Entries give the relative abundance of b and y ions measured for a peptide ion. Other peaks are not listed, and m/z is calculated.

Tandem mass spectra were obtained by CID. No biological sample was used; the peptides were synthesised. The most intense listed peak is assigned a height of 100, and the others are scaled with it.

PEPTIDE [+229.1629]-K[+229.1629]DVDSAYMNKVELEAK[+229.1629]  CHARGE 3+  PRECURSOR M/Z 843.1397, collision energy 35
294.218 1 b1++
345.223 4 y4++
351.731 25 b2++
376.276 47 y1
401.265 5 b3++
409.745 5 y5++
447.313 64 y2
458.779 10 b4++
459.279 100 y6++
502.295 1 b5++
523.326 19 y7++
576.355 11 y3
587.428 10 b1
619.345 2 b7++
645.868 22 y9++
684.865 5 b8++
689.440 15 y4
702.455 13 b2
727.400 6 y10++
741.887 3 b9++
762.918 2 y11++
801.523 8 b3
805.934 11 b10++
806.434 10 y12++
818.482 4 y5
855.468 2 b11++
863.948 32 y13++
913.482 3 y14++
916.550 38 b4
917.551 8 y6
919.990 13 b12++
970.995 9 y15++
976.532 63 b13++
1041.053 62 b14++
1045.646 6 y7
1074.620 11 b6
1076.572 59 b15++
1290.729 5 y9
1368.723 1 b8
1453.792 2 y10
1611.861 19 y12
1825.957 3 y14

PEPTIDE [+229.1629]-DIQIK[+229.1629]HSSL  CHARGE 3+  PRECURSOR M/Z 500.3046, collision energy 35
219.134 1 y2
306.166 3 y3
345.197 11 b1
400.745 5 y5++
443.225 25 y4
457.287 64 y6++
458.281 7 b2
521.316 1 y7++
528.845 100 b5++
577.858 13 y8++
586.340 13 b3
597.374 39 b6++
640.890 3 b7++
684.406 3 b8++
699.424 4 b4
800.483 5 y5

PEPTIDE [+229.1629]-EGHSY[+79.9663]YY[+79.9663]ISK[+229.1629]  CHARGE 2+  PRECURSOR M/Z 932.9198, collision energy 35
359.213 53 b1
376.276 100 y1
416.234 31 b2
442.181 1 b5++
463.308 56 y2
553.293 32 b3
576.392 22 y3
613.261 7 y6++
640.325 16 b4
645.228 3 b7++
701.770 21 b8++
725.306 34 y8++
745.286 23 b9++
753.817 10 y9++
819.422 32 y4
883.355 36 b5
982.485 30 y5
1046.418 17 b6
1225.515 11 y6
1289.448 18 b7
1312.547 20 y7
1402.532 20 b8
1449.605 20 y8
1489.564 26 b9
1506.627 30 y9

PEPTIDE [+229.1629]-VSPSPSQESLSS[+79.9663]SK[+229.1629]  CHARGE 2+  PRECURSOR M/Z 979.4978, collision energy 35
329.239 23 b1
376.276 63 y1
416.271 43 b2
463.308 54 y2
513.323 6 b3
523.752 3 y7++
587.781 7 y8++
600.355 39 b4
630.306 12 y3
631.297 16 y9++
679.824 5 y10++
697.408 11 b5
717.338 13 y4
723.340 25 y11++
771.866 17 y12++
784.440 23 b6
815.382 25 y13++
830.422 18 y5
912.499 100 b7
917.454 88 y6
1041.541 47 b8
1046.497 8 y7
1128.573 11 b9
1174.555 5 y8
1241.657 20 b10
1261.587 22 y9
1328.690 11 b11
1358.640 17 y10
1445.672 30 y11
1495.688 3 b12
1542.725 15 y12
1582.720 8 b13
1629.757 8 y13